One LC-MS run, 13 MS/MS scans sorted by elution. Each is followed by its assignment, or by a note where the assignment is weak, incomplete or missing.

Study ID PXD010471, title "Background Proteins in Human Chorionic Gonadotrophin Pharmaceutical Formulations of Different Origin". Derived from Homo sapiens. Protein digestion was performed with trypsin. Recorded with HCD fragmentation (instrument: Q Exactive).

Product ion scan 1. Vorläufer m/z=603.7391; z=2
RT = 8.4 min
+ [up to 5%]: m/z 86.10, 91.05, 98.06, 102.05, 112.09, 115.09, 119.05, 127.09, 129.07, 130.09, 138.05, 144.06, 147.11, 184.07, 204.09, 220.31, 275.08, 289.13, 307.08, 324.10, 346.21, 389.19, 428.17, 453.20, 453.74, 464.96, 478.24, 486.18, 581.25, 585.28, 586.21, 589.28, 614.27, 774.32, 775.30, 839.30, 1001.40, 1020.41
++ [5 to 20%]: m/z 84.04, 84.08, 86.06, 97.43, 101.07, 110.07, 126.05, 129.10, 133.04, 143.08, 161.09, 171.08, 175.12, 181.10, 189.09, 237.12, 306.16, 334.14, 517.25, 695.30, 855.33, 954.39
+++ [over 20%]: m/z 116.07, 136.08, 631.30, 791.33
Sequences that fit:
#1 STYC[Carbamidomethyl]NQM[Oxidation]MR, 0.98
Modified residues: carbamidomethylation on C4 and oxidation on M7 | Explained intensity: 56% | Order not fixed by the main ion series: S1-T2
Identified fragments:
imm. Q-NH3: 84.04
imm. Q: 101.07
imm. R-NH3: 112.09
imm. C(cam): 133.04
imm. Y: 136.08
a2: 161.09
b2-H2O: 171.08
y1: 175.12
b2: 189.09
y2-NH3: 289.13
y2: 306.16
b3-H2O: 334.14
y3-CH4SO: 389.19
y6 2+: 428.17
y3: 453.20
y4-CH4SO: 517.25
y4: 581.25
y5: 695.30
y6-CH4SO: 791.33
y6: 855.33
y7-CH4SO: 954.39

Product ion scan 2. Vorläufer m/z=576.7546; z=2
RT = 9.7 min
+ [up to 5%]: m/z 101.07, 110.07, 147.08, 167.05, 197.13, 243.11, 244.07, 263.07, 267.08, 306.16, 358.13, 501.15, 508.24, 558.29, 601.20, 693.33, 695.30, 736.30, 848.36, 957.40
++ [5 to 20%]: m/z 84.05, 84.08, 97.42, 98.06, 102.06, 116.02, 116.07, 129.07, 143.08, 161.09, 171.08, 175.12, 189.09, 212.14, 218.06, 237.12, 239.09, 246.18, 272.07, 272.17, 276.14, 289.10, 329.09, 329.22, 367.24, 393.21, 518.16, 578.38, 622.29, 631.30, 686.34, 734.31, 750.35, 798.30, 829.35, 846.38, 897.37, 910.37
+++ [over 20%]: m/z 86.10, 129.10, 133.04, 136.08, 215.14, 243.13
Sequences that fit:
#1 LEC[Carbamidomethyl]GANDM[Oxidation]KV, 0.95
Modified residues: carbamidomethylation on C3 and oxidation on M8 | Explained intensity: 48% | Order not fixed by the main ion series: L1-E2, G4-A5, K9-V10
Identified fragments:
imm. E-H2O: 84.05
imm. K-NH3: 84.08
imm. L/I: 86.10
imm. E: 102.06
imm. C(cam): 133.04
a2: 215.14
internal GAN: 243.11
b2: 243.13
y2: 246.18
internal C[Carbamidomethyl]GA: 289.10
y3-CH4SO: 329.22
internal GAND: 358.13
y3: 393.21
y4: 508.24
y5: 622.29
y7-CH4SO: 686.34
y7: 750.35
y8-CH4SO: 846.38
y8: 910.37

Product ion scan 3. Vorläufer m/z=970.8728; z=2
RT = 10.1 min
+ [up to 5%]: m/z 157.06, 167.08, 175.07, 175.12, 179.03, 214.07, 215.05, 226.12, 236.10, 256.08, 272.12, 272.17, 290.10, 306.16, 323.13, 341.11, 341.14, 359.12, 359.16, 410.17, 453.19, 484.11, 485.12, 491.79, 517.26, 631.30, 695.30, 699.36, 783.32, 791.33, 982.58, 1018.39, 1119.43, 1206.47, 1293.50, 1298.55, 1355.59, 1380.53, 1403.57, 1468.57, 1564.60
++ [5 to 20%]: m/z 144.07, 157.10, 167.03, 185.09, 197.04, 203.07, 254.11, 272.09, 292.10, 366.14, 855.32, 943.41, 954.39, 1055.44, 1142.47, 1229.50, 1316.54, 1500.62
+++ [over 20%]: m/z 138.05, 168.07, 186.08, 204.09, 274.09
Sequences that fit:
#1 SDSSPSSSSTYC[Carbamidomethyl]NQM[Oxidation]MR, 0.85
Modified residues: carbamidomethylation on C12 and oxidation on M15 | Explained intensity: 25% | Order not fixed by the main ion series: S1-D2, P5-S6, N13-Q14
Identified fragments:
a2: 175.07
y1: 175.12
b2: 203.07
b3-H2O: 272.09
b3: 290.10
y2: 306.16
b4-H2O: 359.12
y3: 453.19
y4-CH4SO: 517.26
y5: 695.30
y6: 855.32
y7-CH4SO: 954.39
y7: 1018.39
y8-CH4SO: 1055.44
y8: 1119.43
y9-CH4SO: 1142.47
y9: 1206.47
y10-CH4SO: 1229.50
y10: 1293.50
y11-CH4SO: 1316.54
y11: 1380.53
y12-CH4SO: 1403.57
y13-CH4SO: 1500.62
y13: 1564.60

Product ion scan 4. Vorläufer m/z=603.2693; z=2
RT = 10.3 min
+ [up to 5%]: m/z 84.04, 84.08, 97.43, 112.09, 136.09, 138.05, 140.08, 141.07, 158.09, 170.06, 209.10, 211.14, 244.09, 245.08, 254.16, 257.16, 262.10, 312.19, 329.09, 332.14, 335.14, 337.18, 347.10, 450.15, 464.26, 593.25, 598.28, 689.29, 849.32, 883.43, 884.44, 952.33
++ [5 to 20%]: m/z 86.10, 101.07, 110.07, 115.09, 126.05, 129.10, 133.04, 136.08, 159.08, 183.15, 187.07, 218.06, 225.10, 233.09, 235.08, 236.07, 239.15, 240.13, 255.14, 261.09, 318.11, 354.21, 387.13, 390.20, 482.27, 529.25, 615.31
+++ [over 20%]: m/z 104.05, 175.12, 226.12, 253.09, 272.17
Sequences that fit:
#1 MEGC[Carbamidomethyl]IPQKQD, 0.70
Identified fragments:
imm. E-H2O: 84.04
imm. K-NH3: 84.08
imm. L/I: 86.10
imm. Q: 101.07
imm. M: 104.05
imm. C(cam): 133.04
a2: 233.09
y2-H2O: 244.09
y2-NH3: 245.08
b2: 261.09
y2: 262.10
b3: 318.11
y3: 390.20
y5-NH3: 598.28
y5: 615.31

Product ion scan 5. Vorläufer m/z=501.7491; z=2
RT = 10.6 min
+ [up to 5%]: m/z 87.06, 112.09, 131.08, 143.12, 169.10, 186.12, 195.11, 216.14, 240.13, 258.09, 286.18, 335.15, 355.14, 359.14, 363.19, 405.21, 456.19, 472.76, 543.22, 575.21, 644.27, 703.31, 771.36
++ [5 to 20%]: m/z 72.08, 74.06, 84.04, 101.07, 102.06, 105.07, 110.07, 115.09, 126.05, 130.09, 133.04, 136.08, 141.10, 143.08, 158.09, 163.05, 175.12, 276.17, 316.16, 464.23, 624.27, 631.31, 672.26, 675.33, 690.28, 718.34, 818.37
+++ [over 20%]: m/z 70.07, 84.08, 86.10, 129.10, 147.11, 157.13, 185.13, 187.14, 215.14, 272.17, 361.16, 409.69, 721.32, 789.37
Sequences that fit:
#1 IAPPC[Carbamidomethyl]TSEK, 0.99
Modified residues: carbamidomethylation on C5 | Explained intensity: 61% | Order not fixed by the main ion series: I1-A2, S7-E8
Identified fragments:
imm. P: 70.07
imm. T: 74.06
imm. E-H2O: 84.04
imm. K-NH3: 84.08
imm. L/I: 86.10
imm. E: 102.06
y1-H2O: 129.10
y1-NH3: 130.09
imm. C(cam): 133.04
internal AP-CO: 141.10
y1: 147.11
a2: 157.13
internal AP: 169.10
b2: 185.13
internal PP: 195.11
internal PC[Carbamidomethyl]: 258.09
internal PPC[Carbamidomethyl]: 355.14
internal PC[Carbamidomethyl]T: 359.14
y6 2+: 361.16
y3: 363.19
y7 2+: 409.69
internal PPC[Carbamidomethyl]T: 456.19
y4: 464.23
internal PPC[Carbamidomethyl]TS: 543.22
internal PC[Carbamidomethyl]TSE: 575.21
y5: 624.27
internal PPC[Carbamidomethyl]TSE: 672.26
y6-H2O: 703.31
y6: 721.32
y7: 818.37

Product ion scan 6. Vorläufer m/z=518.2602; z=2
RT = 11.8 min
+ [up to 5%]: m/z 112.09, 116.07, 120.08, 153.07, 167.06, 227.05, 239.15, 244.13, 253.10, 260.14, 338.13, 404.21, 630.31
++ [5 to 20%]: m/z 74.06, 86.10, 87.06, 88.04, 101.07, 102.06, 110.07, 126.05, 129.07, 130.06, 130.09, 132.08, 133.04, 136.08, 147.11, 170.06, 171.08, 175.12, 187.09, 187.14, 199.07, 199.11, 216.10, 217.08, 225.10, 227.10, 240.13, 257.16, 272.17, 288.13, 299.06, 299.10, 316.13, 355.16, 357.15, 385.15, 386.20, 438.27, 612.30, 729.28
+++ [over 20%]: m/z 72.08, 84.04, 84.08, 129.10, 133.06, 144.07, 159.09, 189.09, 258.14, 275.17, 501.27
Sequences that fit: no confident match

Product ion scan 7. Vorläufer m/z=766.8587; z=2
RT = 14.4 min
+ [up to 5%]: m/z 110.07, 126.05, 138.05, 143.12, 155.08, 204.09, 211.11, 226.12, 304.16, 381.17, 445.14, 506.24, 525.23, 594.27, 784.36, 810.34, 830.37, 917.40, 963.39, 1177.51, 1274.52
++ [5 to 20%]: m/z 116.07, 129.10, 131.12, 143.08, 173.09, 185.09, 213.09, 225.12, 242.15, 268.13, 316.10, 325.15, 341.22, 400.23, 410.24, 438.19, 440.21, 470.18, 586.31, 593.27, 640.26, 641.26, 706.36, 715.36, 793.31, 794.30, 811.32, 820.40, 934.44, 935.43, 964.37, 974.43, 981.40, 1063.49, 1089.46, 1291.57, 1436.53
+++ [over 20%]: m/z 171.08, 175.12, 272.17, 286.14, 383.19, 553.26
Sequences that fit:
#1 LQNNENNISCVER, 0.99
Modified residues: none | Explained intensity: 18% | Order not fixed by the main ion series: L1-Q2, C10-V11
Identified fragments:
y1: 175.12
b2-NH3: 225.12
b2: 242.15
y2: 304.16
y4: 506.24
y5: 593.27
y6: 706.36
b7-NH3: 810.34
y7: 820.40
y8-NH3: 917.40
y8: 934.44
y9: 1063.49
y10: 1177.51
y11: 1291.57

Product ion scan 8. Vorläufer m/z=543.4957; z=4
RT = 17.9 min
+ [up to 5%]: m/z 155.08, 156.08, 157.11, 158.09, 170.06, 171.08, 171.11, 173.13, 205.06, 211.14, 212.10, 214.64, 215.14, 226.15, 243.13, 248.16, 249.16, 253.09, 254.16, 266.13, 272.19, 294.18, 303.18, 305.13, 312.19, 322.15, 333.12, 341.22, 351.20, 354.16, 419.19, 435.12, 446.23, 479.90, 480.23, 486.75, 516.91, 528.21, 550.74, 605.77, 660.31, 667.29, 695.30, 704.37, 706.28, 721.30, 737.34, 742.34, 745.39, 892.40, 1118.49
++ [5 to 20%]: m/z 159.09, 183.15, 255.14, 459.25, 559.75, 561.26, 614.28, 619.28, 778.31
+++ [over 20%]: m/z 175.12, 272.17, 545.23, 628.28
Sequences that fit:
#1 RSTTDCGGPKDHPLTCDDPR, 0.90
Modified residues: none | Explained intensity: 61% | Order not fixed by the main ion series: R1-T4, C6-G7, P9-D11, P13-L14, T15-D18
Identified fragments:
internal GP: 155.08
y1-H2O: 157.11
y1-NH3: 158.09
y1: 175.12
internal PL-CO: 183.15
internal TC: 205.06
internal PL: 211.14
internal LT: 215.14
internal PK: 226.15
internal DH: 253.09
y2-H2O: 254.16
y2-NH3: 255.14
y2: 272.17
internal PLT-H2O: 294.18
internal PLT: 312.19
b12 3+: 419.19
internal TCDD: 435.12
b4: 446.23
b11-H2O 2+: 550.74
b11 2+: 559.75
b5: 561.26
b12-H2O 2+: 619.28
b12 2+: 628.28
y6: 706.28
b7: 721.30
b8: 778.31
b11: 1118.49

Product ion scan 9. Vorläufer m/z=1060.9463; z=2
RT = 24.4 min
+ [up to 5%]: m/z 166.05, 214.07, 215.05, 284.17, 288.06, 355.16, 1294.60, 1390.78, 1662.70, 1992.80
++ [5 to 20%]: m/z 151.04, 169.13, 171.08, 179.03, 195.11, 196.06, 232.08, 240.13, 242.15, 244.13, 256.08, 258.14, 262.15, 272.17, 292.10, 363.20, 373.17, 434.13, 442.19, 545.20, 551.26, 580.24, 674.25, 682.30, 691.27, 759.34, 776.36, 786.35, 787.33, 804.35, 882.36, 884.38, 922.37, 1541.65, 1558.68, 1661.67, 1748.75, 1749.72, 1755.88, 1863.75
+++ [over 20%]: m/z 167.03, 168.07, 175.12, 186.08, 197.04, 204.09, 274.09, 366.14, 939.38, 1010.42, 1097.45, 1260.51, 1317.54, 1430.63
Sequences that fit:
#1 KEDSCQLGYSAGPCMGMTSR, 0.99
Modified residues: none | Explained intensity: 47% | Order not fixed by the main ion series: P13-C14, G16-M17
Identified fragments:
y1: 175.12
b2-H2O: 240.13
internal QL: 242.15
b2: 258.14
y2: 262.15
b3-H2O: 355.16
y3: 363.20
b3: 373.17
internal DSCQ: 434.13
b4-H2O: 442.19
b5-H2O: 545.20
y5: 551.26
b6-NH3: 674.25
y6: 682.30
b6: 691.27
a7: 776.36
b7-H2O: 786.35
b7-NH3: 787.33
b7: 804.35
y8: 882.36
y9: 939.38
y10: 1010.42
y11: 1097.45
y12: 1260.51
y13: 1317.54
y14: 1430.63
y15-NH3: 1541.65
y15: 1558.68
y16: 1661.67
y18: 1863.75
y19: 1992.80

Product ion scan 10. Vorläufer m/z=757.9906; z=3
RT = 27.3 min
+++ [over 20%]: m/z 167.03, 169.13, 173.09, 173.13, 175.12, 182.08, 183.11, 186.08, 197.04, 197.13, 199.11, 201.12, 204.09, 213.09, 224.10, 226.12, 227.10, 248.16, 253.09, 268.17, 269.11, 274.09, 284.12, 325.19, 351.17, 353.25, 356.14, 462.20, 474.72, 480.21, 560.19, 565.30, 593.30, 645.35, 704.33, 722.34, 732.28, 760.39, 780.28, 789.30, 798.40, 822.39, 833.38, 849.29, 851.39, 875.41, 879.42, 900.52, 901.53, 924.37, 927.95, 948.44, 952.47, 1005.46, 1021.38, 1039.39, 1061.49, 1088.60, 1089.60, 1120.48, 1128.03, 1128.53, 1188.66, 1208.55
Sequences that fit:
#1 ATFGCHDGYSLDGPEEIECTK, 0.99
Modified residues: none | Explained intensity: 39% | Order not fixed by the main ion series: A1-T2, F3-D7, Y9-S10, T20-K21
Identified fragments:
b2: 173.09
y2: 248.16
internal GPE: 284.12
y3: 351.17
internal PEE: 356.14
y4-H2O: 462.20
y8 2+: 474.72
y4: 480.21
y5: 593.30
y6-H2O: 704.33
y6: 722.34
b7: 732.28
b8: 789.30
y7-H2O: 833.38
y7: 851.39
y8: 948.44
y9: 1005.46
b10-H2O: 1021.38
b10: 1039.39
y10: 1120.48

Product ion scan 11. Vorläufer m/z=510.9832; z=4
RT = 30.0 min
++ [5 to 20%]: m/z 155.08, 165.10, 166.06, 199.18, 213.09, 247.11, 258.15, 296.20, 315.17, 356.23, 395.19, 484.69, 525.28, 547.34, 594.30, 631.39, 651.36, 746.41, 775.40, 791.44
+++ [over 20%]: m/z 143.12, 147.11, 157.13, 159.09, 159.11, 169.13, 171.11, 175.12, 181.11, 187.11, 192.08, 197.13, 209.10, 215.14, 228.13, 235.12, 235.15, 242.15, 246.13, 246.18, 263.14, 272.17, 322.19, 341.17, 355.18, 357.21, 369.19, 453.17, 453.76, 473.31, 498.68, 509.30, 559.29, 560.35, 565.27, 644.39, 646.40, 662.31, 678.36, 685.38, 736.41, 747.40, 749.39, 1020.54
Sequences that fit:
#1 AHWSGHC[Carbamidomethyl]C[Carbamidomethyl]LWDASVQVK, 0.99
Modified residues: carbamidomethylation on C7 and carbamidomethylation on C8 | Explained intensity: 27% | Order not fixed by the main ion series: A1-H2, S4-C8, L9-W10, V14-Q15
Identified fragments:
y1: 147.11
imm. W: 159.09
a2: 181.11
b2: 209.10
y2: 246.18
internal ASV: 258.15
internal SVQ: 315.17
y3-H2O: 356.23
y3-NH3: 357.21
b3: 395.19
y4: 473.31
b8 2+: 498.68
y5: 560.35
y10-H2O 2+: 594.30
y6: 631.39
y7: 746.41

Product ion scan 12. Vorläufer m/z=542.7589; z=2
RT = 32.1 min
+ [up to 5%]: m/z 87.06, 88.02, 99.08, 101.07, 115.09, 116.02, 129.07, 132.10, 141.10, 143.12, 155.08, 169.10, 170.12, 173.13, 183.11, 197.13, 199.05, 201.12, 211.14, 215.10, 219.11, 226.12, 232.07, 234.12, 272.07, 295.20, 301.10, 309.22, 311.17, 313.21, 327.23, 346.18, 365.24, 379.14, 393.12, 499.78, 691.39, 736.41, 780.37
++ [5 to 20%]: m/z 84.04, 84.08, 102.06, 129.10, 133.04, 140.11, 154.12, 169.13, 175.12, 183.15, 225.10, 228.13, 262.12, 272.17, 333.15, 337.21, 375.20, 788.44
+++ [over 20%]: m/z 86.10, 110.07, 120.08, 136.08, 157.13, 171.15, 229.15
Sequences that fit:
#1 INFAC[Carbamidomethyl]SYPL, 0.95
Modified residues: carbamidomethylation on C5 | Explained intensity: 47% | Order not fixed by the main ion series: I1-N2, A4-Y7
Identified fragments:
imm. L/I: 86.10
imm. N: 87.06
imm. F: 120.08
y1: 132.10
imm. C(cam): 133.04
imm. Y: 136.08
y2-H2O: 211.14
internal FA: 219.11
b2: 228.13
y2: 229.15
internal AC[Carbamidomethyl]: 232.07
internal NF-CO: 234.12
internal NF: 262.12
internal NFA: 333.15
b3: 375.20
internal FAC[Carbamidomethyl]: 379.14

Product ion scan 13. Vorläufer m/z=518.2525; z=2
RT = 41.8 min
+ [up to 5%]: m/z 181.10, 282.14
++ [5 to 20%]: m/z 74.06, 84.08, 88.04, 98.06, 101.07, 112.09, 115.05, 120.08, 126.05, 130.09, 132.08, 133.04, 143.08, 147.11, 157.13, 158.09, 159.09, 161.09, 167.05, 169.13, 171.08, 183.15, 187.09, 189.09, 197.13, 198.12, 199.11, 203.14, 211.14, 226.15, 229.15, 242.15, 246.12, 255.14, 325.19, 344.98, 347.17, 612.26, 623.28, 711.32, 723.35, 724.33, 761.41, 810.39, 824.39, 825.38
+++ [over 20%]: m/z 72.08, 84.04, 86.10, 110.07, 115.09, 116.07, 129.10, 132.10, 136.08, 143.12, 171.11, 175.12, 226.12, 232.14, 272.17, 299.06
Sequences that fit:
#1 PQVVC[Carbamidomethyl]NYR, 0.55
Identified fragments:
imm. V: 72.08
imm. Q-NH3: 84.04
imm. Q: 101.07
imm. R-NH3: 112.09
imm. C(cam): 133.04
imm. Y: 136.08
y1-NH3: 158.09
y1: 175.12
a2: 198.12
b2: 226.12
b3: 325.19
y4: 612.26
y5: 711.32
y6: 810.39